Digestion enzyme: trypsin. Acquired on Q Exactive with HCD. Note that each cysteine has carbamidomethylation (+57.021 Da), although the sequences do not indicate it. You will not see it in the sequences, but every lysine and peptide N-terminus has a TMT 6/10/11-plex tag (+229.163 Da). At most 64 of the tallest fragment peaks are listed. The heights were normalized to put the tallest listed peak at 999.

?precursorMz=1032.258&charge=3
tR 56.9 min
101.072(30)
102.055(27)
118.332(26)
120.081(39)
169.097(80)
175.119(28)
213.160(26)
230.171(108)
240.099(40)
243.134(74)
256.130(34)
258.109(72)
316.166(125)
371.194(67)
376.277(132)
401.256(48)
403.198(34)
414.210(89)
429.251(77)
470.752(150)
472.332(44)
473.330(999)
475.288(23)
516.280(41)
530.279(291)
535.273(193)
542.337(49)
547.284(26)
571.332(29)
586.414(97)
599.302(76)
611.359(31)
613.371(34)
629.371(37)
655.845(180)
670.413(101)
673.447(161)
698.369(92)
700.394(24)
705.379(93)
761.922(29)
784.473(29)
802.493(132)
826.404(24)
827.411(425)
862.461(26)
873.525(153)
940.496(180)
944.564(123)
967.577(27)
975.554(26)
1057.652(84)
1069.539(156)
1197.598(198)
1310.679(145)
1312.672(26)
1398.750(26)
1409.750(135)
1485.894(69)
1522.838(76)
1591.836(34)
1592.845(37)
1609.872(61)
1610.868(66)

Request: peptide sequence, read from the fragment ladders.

Since the precursor at m/z 1032.258 has charge 3+, its neutral mass is 3093.752 Da.

The y series goes from the C-terminus, and its starting value is water plus a proton (19.018):
y1 376.277: +357.259 = K(+229.16)
y2 473.330: +97.053 = P
y3 586.414: +113.084 = L/I
y4 673.447: +87.033 = S
y5 802.493: +129.046 = E
y6 873.525: +71.032 = A
y7 944.564: +71.039 = A
y8 1057.652: +113.088 = L/I
y? 1485.894: +428.242 = residues not identified by this step
Gap from the last y ion to MH+: 1608.87 = residues not identified by this step

b ladder as read from the N-terminus, with a proton (1.007) as the base:
b? 530.279: +529.272 = a gap consistent with H + Y, or N + W, after taking off the terminal +229.16
b? 698.369: +168.090 = a gap consistent with A + P
b? 827.411: +129.042 = E
b? 940.496: +113.085 = L/I
b? 1069.539: +129.043 = E
b? 1197.598: +128.059 = Q
b? 1310.679: +113.081 = L/I
b? 1409.750: +99.071 = V
b? 1522.838: +113.088 = L/I
b? 1609.872: +87.034 = S

Partial sequence: <529.272><168.090>ELEQLVLS<428.242>LAAESLPK. L is written for L/I.

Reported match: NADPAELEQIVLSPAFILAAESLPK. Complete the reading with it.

529.272 Da is (+229.16)-NAD, whose residues add up to 529.270.
168.090 Da is PA, whose residues add up to 168.090.
428.242 Da is PAFI, whose residues add up to 428.242.
The whole peptide comes to 3093.737 Da, against 3093.752 measured.

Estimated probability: 99%
Annotation: 376.277 is y1, 473.330 is y2, 586.414 is y3, 673.447 is y4, 802.493 is y5, 873.525 is y6, 944.564 is y7, 1057.652 is y8, 1485.894 is y12, 530.279 is b3, 698.369 is b5, 827.411 is b6, 940.496 is b7, 1069.539 is b8, 1197.598 is b9, 1310.679 is b10, 1409.750 is b11, 1522.838 is b12, 1609.872 is b13, 784.473 is y5-H2O, 1592.845 is b13-NH3, 169.097 is internal-PA, 213.160 is internal-IV, 240.099 is internal-EQ-H2O, 243.134 is internal-EL, 256.130 is internal-SPA, 258.109 is internal-EQ, 316.166 is internal-PAF, 371.194 is internal-LEQ, 403.198 is internal-SPAF, 429.251 is internal-PAFI, 542.337 is internal-PAFIL, 613.371 is internal-PAFILA, 101.072 is imm Q, 102.055 is imm E, 120.081 is imm F, 230.171 is intact tag, 1610.868 is b13 isotope